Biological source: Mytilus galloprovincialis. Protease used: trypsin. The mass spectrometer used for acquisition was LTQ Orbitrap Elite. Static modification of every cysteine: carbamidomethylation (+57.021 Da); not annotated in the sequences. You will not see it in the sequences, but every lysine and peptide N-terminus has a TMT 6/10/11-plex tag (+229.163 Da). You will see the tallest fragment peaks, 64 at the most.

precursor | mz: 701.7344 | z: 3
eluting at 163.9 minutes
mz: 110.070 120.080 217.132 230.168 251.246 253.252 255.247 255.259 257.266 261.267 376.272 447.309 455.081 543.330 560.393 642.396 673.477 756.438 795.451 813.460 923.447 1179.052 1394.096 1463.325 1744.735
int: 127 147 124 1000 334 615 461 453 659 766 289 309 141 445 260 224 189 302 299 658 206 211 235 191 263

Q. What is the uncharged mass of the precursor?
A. Using (m/z − 1.00728) × 3, the mass is 2102.181 Da.

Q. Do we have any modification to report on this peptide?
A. No modifications to list.

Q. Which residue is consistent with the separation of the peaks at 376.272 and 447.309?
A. The spacing comes out at 71.037. That corresponds to alanine (A), residue mass 71.037.

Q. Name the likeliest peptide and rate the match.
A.
1) ALEVNGPFNMQLIAK: 0.99

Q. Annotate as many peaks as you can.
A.
120.080  immonium F
230.168  tag ion
376.272  y1
447.309  y2
543.330  b3
560.393  y3
642.396  b4
673.477  y4
756.438  b5
795.451  b6-H2O
813.460  b6

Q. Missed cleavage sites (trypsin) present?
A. No site was missed.

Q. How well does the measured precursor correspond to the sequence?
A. Using the theoretical m/z of 701.7394, one obtains an error of -7.1 ppm.